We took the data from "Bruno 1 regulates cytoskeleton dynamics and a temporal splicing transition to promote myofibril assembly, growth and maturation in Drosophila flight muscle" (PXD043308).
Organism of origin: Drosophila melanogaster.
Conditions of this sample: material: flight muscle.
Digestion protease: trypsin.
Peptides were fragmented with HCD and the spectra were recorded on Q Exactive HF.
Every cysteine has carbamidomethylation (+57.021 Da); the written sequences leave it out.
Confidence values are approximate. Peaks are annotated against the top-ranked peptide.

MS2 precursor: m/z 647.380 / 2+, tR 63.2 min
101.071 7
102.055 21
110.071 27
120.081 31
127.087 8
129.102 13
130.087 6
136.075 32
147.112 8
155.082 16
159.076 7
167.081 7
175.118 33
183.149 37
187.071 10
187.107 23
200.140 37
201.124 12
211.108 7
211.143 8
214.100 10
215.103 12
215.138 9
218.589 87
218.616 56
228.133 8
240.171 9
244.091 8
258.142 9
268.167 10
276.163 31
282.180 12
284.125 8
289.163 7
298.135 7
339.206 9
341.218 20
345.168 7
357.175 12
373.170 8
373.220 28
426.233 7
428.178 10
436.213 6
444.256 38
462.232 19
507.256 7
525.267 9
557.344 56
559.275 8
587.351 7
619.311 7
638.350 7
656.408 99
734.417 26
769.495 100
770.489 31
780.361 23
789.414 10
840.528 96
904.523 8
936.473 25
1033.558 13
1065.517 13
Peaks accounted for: E immonium = 102.055, a2 = 159.076, y1 = 175.118, b2 = 187.071, b3 = 244.091, GPI internal = 268.167, y2 = 276.163, PIA internal = 282.180, EGP internal = 284.125, y3 = 373.220, b5-H2O = 436.213, y4 = 444.256, b6-H2O = 507.256, b6 = 525.267, y5 = 557.344, b7 = 638.350, y6 = 656.408, y7 = 769.495, y8 = 840.528
Plausible peptides:
  GEGPIALVLAPTR | 99%
Mods: none; Intensity explained: 44%; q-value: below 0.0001; Source protein: RNA helicase (mahe, Q9W3M7); Protein positions: 308-320; Organism: Drosophila melanogaster